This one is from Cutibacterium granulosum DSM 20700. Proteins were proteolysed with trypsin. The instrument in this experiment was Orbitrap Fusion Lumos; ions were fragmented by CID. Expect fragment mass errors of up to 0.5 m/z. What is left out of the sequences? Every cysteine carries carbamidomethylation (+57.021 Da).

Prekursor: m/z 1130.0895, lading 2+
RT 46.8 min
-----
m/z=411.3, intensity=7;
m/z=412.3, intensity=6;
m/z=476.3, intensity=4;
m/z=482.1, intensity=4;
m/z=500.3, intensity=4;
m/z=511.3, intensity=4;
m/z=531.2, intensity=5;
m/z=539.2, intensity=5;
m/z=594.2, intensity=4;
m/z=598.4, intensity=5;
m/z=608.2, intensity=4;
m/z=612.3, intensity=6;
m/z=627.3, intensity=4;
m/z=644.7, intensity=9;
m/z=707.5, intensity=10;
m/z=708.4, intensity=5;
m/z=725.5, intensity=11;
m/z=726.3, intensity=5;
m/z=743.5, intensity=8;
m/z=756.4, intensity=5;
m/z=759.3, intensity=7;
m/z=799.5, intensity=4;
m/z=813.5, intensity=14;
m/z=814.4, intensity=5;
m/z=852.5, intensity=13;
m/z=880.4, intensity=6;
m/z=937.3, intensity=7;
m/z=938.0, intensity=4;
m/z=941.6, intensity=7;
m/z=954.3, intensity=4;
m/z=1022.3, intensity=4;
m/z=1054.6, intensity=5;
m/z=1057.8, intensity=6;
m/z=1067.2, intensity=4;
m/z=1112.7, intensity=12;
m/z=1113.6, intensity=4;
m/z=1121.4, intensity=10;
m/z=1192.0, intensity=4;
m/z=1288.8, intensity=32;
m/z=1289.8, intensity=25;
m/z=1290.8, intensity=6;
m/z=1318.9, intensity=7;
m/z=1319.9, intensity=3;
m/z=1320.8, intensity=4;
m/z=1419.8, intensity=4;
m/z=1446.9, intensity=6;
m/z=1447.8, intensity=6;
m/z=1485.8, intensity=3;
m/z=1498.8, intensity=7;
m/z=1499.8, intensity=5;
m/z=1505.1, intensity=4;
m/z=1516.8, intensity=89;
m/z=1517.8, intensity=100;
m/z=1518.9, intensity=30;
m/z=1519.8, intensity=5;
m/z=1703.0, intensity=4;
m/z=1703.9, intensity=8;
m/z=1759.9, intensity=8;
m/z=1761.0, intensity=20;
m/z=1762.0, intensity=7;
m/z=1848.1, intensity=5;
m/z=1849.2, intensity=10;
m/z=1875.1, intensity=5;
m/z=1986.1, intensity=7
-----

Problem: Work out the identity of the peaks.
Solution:
m/z 1517.8: y15 isotope
m/z 1516.8: y15
m/z 1288.8: y13
m/z 1289.8: y13 isotope
m/z 813.5: y9
m/z 725.5: b7-H2O
m/z 1121.4: precursor-H2O++
m/z 644.7: y13++
m/z 1759.9: y17
m/z 743.5: b7
m/z 1318.9: b12
m/z 937.3: y18++
m/z 1498.8: y15-H2O
m/z 941.6: y10
m/z 1447.8: b13 isotope
m/z 1446.9: b13
m/z 598.4: y6
m/z 1848.1: b18
m/z 1054.6: y11
m/z 756.4: y8
m/z 726.3: b7-H2O isotope
m/z 814.4: y9 isotope
m/z 1703.0: y16
m/z 1419.8: y14
m/z 500.3: b5
m/z 511.3: y5
m/z 1319.9: b12 isotope
m/z 1485.8: b14-H2O

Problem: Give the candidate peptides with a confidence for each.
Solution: VSTVIGWPMPHLQGSASVHGAK
Reliability: 99%
Alternative assignments: none

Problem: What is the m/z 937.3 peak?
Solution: m/z: 937.3 | Ion: y18++ | Description: the last 18 residues (IGWPMPHLQGSASVHGAK), charge 2+